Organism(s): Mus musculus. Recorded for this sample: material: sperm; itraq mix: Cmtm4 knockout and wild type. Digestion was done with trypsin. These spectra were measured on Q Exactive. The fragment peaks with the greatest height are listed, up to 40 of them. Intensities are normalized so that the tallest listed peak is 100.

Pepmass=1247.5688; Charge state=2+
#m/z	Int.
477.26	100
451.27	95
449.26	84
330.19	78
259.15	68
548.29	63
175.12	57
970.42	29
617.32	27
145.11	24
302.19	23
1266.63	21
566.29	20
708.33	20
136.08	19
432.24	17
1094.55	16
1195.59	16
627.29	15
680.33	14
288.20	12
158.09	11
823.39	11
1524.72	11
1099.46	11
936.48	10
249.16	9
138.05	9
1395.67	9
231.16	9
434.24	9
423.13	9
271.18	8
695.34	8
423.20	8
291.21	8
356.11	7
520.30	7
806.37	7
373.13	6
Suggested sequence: (+144.10)-NAFAC(+57.02)FDEEATGTIQEDYLR
Estimated confidence: 0.99
Modifications: an iTRAQ 4-plex tag on the N-terminus and carbamidomethylation on C5 | Calculated monoisotopic mass: 2493.1240 Da | Mass error: -0.4 ppm | Backbone bonds with an ion: 17 of 19 | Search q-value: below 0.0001 | Protein: Myosin regulatory light chain 12B (Myl12b, Q3THE2) | Position in protein: 105-124 | Precursor neutral mass: 2493.123 Da | Stretches of unproven order: F6-D7, G12-T13
What each peak is: 136.08 imm. Y, 145.11 whole tag, 158.09 y1-NH3, 175.12 y1, 231.16 a1, 259.15 b1, 271.18 y2-NH3, 288.20 y2, 302.19 a2, 330.19 b2, 373.13 int. QED, 423.13 int. C(+57.02)FD, 434.24 y3-NH3, 449.26 a3, 451.27 y3, 477.26 b3, 520.30 a4, 548.29 b4, 566.29 y4, 680.33 a5, 695.34 y5, 708.33 b5, 806.37 y6-NH3, 823.39 y6, 936.48 y7, 970.42 b7, 1094.55 y9, 1099.46 b8, 1195.59 y10, 1266.63 y11, 1395.67 y12, 1524.72 y13